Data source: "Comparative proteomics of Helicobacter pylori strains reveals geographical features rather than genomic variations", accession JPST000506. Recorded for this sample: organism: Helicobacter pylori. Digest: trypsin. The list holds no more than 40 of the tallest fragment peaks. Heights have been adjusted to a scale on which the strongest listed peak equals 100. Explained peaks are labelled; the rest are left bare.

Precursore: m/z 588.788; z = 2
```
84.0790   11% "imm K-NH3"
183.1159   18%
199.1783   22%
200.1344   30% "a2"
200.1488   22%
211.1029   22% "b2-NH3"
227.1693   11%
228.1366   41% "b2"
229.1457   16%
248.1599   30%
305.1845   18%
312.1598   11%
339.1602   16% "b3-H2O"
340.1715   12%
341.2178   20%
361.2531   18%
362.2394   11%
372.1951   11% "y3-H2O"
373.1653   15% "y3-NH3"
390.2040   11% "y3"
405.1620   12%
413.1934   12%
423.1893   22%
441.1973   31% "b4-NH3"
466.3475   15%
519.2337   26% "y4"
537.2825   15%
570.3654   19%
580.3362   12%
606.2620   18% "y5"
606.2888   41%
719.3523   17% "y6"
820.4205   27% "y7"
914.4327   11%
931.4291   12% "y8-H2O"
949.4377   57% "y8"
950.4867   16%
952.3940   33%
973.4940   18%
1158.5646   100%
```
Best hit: QVETISEQDK
Confidence: likely, 75%
Also possible: QVETLSEQDK (unlikely, 25%)
Leucine and isoleucine cannot be told apart here.